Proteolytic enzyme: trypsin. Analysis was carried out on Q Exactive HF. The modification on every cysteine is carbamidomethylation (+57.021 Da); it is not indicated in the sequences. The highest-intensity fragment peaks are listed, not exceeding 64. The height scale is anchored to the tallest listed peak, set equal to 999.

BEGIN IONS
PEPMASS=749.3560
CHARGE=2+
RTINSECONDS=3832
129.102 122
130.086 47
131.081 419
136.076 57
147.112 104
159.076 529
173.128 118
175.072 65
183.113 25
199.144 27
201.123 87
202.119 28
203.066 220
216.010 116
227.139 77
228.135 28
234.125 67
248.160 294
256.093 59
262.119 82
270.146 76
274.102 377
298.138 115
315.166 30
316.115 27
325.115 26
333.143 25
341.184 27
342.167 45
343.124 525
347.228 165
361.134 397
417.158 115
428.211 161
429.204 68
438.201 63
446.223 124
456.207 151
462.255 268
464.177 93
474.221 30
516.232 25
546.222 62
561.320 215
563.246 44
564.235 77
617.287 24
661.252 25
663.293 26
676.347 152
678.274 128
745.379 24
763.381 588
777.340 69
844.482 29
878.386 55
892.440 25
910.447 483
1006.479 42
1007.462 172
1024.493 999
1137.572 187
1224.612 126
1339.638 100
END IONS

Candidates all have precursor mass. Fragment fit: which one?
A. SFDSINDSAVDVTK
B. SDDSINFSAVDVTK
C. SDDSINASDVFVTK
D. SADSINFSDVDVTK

D.

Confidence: very strong, 99%
Matched peaks: y_9 (1024.493), y_7 (763.381), b_2 (159.076), b_4-H2O (343.124), y_8 (910.447), a_2 (131.081), b_4 (361.134), b_3 (274.102), y_2 (248.160), y_4 (462.255), internal-DS (203.066), y_5 (561.320), y_10 (1137.572), y_9-NH3 (1007.462), y_3 (347.228), y_6 (676.347), b_5-H2O (456.207), y_11 (1224.612), a_5 (446.223), y_1-H2O (129.102), internal-SI-CO (173.128), internal-SDVD (417.158), y_1 (147.112), y_12 (1339.638), internal-NFSD (464.177), internal-SI (201.123), internal-NF (262.119), internal-NF-CO (234.125), internal-DS-CO (175.072), b_3-H2O (256.093), y_1-NH3 (130.086), y_9-H2O (1006.479), internal-SIN (315.166), b_5 (474.221), internal-IN (228.135), internal-SI-H2O (183.113), y_8-H2O (892.440), y_7-H2O (745.379)